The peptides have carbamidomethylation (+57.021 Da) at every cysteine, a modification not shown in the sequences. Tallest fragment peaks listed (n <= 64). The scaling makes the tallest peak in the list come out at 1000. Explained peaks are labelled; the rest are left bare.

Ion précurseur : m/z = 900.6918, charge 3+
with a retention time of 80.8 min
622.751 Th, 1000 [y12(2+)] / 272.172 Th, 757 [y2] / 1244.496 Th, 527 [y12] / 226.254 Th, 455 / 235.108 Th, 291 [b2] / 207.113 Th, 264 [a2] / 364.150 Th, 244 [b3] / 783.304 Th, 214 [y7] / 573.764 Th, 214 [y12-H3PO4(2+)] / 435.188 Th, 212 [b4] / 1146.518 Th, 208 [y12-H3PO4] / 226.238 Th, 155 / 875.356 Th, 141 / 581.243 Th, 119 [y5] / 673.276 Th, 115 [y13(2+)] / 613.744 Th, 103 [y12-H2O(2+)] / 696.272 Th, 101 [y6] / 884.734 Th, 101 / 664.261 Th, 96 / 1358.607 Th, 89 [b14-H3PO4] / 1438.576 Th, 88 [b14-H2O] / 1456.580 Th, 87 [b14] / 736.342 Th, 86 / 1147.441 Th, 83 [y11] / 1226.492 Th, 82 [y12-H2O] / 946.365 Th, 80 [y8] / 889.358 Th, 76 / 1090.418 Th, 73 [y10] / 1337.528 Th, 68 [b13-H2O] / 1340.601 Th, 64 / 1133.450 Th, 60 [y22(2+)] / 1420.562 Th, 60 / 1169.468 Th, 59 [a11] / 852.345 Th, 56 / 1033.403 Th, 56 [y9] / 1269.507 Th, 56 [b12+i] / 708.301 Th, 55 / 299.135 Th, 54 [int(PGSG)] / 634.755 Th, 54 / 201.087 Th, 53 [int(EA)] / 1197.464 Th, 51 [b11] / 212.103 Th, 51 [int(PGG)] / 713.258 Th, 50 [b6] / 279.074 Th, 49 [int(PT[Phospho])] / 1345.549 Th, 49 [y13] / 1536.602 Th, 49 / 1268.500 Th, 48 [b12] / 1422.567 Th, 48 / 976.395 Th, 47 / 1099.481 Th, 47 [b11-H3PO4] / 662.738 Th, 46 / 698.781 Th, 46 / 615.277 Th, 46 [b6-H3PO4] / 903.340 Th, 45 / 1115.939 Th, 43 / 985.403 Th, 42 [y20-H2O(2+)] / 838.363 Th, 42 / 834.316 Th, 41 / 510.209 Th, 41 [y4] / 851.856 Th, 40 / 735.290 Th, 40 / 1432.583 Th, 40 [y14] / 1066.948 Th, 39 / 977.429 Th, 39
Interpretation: AYEAPT[Phospho]PGSGWASTPGGSYSDAGT[Phospho]PR (70%); AYEAPTPGS[Phospho]GWASTPGGSYSDAGT[Phospho]PR (30%)
Same sequence; the site is what is uncertain.
Protein: Putative transcription elongation factor SPT5 homolog 1 (At4g08350, Q9STN3) | Location: 851-876 | Protein's organism: Arabidopsis thaliana

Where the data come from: Material from Arabidopsis thaliana was analysed. Recorded for this sample: strain: Col-0; genotype: wild type; material: root; treatment: abscisic acid (ABA); dose: 50 µM; time: 0 min; extract: phosphopeptide enrichment (HAMMOC). For digestion, trypsin was used. MS2 spectra: HCD, acquired on Q Exactive.